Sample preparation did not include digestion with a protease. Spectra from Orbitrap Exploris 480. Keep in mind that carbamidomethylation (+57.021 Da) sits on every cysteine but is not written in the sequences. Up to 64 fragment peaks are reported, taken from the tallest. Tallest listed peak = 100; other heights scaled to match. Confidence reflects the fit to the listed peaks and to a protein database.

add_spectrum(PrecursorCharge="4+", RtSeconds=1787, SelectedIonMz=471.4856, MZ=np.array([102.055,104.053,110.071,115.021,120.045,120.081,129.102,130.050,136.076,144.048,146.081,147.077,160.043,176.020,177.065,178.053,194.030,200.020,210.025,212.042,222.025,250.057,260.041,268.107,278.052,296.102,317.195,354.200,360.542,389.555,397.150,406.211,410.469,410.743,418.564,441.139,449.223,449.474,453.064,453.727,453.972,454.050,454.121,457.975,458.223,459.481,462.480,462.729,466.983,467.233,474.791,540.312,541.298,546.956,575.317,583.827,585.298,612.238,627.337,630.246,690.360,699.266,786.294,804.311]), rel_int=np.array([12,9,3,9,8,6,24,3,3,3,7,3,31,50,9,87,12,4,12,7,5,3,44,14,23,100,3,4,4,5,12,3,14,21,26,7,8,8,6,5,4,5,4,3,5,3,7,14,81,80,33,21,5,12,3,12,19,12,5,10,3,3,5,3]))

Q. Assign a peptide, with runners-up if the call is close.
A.
* EDNRDSSMKLSFRARA, probability 0.99

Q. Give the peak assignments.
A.
| m/z | ion |
|---|---|
| 102.055 | a1+ |
| 104.053 | imm. M |
| 120.081 | imm. F |
| 317.195 | y3+ |
| 354.200 | y6++ |
| 360.542 | y9+++ |
| 389.555 | y10+++ |
| 410.469 | y14++++ |
| 410.743 | y7++ |
| 418.564 | y11+++ |
| 466.983 | precursor-H2O++++ |
| 467.233 | precursor-NH3++++ |
| 474.791 | y8++ |
| 540.312 | y9++ |
| 546.956 | y14+++ |
| 575.317 | y10-NH3++ |
| 583.827 | y10++ |
| 585.298 | y15+++ |
| 612.238 | b5-H2O+ |
| 627.337 | y11++ |
| 630.246 | b5+ |
| 690.360 | y6-NH3+ |
| 699.266 | b6-H2O+ |
| 786.294 | b7-H2O+ |
| 804.311 | b7+ |